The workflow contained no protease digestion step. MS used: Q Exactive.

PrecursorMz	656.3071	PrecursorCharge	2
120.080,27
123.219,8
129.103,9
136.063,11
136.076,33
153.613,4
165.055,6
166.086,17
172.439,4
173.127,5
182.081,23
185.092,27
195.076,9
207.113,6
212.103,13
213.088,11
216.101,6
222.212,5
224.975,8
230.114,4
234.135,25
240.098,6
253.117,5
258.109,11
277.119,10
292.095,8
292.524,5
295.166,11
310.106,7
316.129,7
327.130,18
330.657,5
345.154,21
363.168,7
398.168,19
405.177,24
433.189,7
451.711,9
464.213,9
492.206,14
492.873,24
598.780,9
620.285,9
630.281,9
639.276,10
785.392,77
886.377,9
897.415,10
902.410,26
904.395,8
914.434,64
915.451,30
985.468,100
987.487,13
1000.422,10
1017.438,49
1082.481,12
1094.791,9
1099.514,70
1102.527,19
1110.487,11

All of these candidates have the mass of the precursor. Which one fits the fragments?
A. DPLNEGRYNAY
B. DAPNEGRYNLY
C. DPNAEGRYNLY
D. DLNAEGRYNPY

C: DPNAEGRYNLY. Series b and y, matched ions: 5 for A, 7 for B, 11 for C and 2 for D.

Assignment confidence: 0.99
Fragment ions: Imm-Y at 136.08, y1+ at 182.08, a2+ at 185.09, b2-H2O+ at 195.08, internal-PN at 212.10, b2+ at 213.09, internal-AEG-H2O at 240.10, internal-AEG at 258.11, y2+ at 295.17, b3-NH3+ at 310.11, b3+ at 327.13, b4+ at 398.17, y10++ at 598.78, y6+ at 785.39, b8-NH3+ at 886.38, y7-NH3+ at 897.42, y7+ at 914.43, y8+ at 985.47, b9-NH3+ at 1000.42, b9+ at 1017.44, y9-NH3+ at 1082.48, y9+ at 1099.51